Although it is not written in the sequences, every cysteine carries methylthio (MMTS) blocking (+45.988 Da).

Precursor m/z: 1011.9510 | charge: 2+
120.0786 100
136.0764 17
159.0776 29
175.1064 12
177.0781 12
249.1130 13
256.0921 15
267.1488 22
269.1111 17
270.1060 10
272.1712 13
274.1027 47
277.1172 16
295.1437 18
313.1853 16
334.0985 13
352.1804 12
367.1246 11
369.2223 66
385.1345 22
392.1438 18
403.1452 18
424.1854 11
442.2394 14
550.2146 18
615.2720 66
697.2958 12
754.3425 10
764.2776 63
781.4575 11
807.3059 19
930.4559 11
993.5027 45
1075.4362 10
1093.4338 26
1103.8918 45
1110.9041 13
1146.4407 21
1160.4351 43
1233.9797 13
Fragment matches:
y2 269.11
y9 1093.43
b3 313.19
b7 781.46
b8 930.46
y9-H2O 1075.44
Y immonium 136.08
Suggested sequence: VVNLNQLCPYNEGYTSY, 75%
Neutral mass: 2021.887 Da

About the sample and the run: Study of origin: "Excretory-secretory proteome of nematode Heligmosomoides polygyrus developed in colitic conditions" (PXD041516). Derived from Heligmosomoides polygyrus bakeri. The sample: material: excretory-secretory products; time: L4 stage (6 days post infection). The peptides result from digestion with trypsin. Measurements were performed with LTQ Orbitrap Elite as the instrument.